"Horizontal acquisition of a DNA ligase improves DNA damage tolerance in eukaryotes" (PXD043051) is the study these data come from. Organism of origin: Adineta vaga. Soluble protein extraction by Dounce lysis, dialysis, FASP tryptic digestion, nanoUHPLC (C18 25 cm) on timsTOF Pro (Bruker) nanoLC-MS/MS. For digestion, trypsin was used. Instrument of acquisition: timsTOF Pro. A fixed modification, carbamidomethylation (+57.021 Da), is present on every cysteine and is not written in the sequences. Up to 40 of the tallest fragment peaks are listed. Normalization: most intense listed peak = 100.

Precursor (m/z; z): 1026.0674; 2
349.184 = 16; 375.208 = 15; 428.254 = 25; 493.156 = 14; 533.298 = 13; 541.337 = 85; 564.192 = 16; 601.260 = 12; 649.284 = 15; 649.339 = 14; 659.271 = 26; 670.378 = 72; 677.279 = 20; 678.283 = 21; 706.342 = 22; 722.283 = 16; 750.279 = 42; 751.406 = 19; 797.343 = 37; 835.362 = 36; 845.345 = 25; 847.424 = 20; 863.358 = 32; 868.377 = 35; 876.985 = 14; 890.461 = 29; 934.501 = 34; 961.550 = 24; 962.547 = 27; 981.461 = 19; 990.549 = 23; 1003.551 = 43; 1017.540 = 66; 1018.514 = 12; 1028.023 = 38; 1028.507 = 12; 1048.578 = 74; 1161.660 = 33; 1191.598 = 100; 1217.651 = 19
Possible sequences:
1) AIDKLEGYISPIFAAISSR, probability 99%
Modified residues: none
Molecular formula: C94H151N23O28
Monoisotopic mass: 2050.1099 Da
Mass error: +5.0 ppm
Intensity explained: 45%
Bonds covered: 10 of 18
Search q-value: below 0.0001
Measured neutral mass: 2050.120 Da
Order not fixed by the main ion series: I2-K4, G7-Y8, P11-I12, F13-A14, A15-I16, S17-R19
Fragment annotation: y3 349.184, y5 533.298, y7 751.406, y9 961.550, y10 1048.578, y11 1161.660, y18++ 990.549, b4 428.254, b5 541.337, b6 670.378, b8 890.461, b9 1003.551, prec-NH3++ 1017.540, y9 M+1 962.547